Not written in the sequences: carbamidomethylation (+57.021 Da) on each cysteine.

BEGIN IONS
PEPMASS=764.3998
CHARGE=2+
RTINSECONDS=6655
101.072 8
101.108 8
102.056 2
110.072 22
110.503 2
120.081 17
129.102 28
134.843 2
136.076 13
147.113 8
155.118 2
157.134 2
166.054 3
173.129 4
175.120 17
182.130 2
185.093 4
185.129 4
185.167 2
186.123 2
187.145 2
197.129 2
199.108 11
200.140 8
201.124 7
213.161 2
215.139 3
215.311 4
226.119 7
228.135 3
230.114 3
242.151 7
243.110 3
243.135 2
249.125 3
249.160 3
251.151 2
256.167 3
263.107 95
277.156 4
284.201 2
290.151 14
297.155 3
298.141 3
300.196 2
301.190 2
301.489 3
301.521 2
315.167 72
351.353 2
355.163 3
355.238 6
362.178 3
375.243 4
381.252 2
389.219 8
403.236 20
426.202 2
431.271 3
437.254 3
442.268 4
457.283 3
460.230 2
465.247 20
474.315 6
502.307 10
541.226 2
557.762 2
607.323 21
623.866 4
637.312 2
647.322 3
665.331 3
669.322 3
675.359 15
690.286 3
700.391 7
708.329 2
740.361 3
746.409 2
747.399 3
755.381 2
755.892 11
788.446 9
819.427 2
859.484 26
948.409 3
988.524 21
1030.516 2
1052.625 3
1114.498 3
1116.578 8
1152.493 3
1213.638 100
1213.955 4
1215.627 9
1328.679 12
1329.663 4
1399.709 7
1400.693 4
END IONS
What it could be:
  KADPQEAINCLIR: 99%
Modified residues: only the fixed ones
Calculated mass: 1526.7875 Da
Annotated peaks:
* 101.072 = Imm-Q
* 101.108 = a1
* 102.056 = Imm-E
* 157.134 = internal AI-CO
* 175.120 = y1
* 182.130 = b2-H2O
* 185.129 = internal AI
* 200.140 = b2
* 226.119 = internal PQ
* 228.135 = internal IN
* 297.155 = b3-H2O
* 298.141 = b3-NH3
* 315.167 = b3
* 355.163 = internal PQE
* 426.202 = internal PQEA
* 607.323 = y10++
* 669.322 = b6
* 675.359 = y5
* 740.361 = b7
* 755.892 = parent-NH3++
* 788.446 = y6
* 859.484 = y7
* 988.524 = y8
* 1116.578 = y9
* 1213.638 = y10
* 1328.679 = y11
* 1399.709 = y12

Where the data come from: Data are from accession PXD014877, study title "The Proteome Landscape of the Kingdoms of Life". Proteolytic enzyme: trypsin. Fragmentation by HCD; spectra measured on Q Exactive.